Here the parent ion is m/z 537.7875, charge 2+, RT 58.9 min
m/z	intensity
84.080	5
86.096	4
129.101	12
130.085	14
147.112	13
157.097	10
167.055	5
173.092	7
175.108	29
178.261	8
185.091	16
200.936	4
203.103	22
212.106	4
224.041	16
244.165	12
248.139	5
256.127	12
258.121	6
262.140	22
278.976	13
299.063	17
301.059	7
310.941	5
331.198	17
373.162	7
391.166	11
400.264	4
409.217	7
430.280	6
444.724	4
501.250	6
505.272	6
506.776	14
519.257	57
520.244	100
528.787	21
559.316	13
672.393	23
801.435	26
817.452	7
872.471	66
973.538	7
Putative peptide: TTAEIEVSPK [0.99]
Mods: none; Elemental formula: C46H79N11O18; Error: -0.0 ppm; Cleavages seen: 6 of 9; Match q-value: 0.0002; Residues the ladder does not order: I5-V7
Peak assignments: {"y8": 872.471, "a2": 175.108, "y7": 801.435, "y6": 672.393, "b2": 203.103, "precursor-H2O^2+": 528.787, "y3": 331.198, "b2-H2O": 185.091, "y1-NH3": 130.085, "y1": 147.112, "b3-H2O": 256.127, "y1-H2O": 129.101, "y2": 244.165, "internal TA": 173.092, "imm(K-NH3)": 84.080, "imm(L/I)": 86.096}

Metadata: Sample conditions: organism: Saccharomyces cerevisiae. Proteolysis: trypsin. The fragmentation method was HCD.